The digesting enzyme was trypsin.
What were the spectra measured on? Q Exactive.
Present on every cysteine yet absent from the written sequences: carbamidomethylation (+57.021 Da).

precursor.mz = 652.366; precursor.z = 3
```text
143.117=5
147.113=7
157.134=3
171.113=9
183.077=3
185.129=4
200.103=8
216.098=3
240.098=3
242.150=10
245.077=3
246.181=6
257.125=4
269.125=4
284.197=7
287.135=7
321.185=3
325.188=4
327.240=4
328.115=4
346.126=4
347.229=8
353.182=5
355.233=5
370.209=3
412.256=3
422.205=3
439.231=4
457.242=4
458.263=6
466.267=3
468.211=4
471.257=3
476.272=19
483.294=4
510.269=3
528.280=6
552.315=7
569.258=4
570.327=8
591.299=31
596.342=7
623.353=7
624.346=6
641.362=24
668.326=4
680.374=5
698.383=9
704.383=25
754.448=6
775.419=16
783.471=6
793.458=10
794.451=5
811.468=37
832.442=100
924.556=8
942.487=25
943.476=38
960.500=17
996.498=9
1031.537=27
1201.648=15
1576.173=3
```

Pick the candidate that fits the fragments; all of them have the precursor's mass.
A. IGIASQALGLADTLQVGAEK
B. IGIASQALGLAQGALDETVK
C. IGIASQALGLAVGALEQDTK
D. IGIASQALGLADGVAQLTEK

Which one? B, IGIASQALGLAQGALDETVK. Matched b and y ion counts: 12 for A, 19 for B, 12 for C and 12 for D.

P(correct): 0.98
Fragment assignments:
m/z 147.113: y1
m/z 246.181: y2
m/z 347.229: y3
m/z 476.272: y4
m/z 591.299: y5
m/z 704.383: y6
m/z 775.419: y7
m/z 832.442: y8
m/z 960.500: y9
m/z 1031.537: y10
m/z 1201.648: y12
m/z 171.113: b2
m/z 284.197: b3
m/z 355.233: b4
m/z 570.327: b6
m/z 641.362: b7
m/z 754.448: b8
m/z 811.468: b9
m/z 924.556: b10
m/z 458.263: y4-H2O
m/z 942.487: y9-H2O
m/z 943.476: y9-NH3
m/z 552.315: b6-H2O
m/z 623.353: b7-H2O
m/z 793.458: b9-H2O
m/z 143.117: a2
m/z 327.240: a4
m/z 783.471: a9
m/z 157.134: internal IA-CO
m/z 185.129: internal IA
m/z 200.103: internal QA
m/z 216.098: internal SQ
m/z 242.150: internal GIA
m/z 245.077: internal DE
m/z 257.125: internal AQG
m/z 269.125: internal ASQ-H2O
m/z 287.135: internal ASQ
m/z 328.115: internal DET-H2O
m/z 346.126: internal DET
m/z 370.209: internal QALG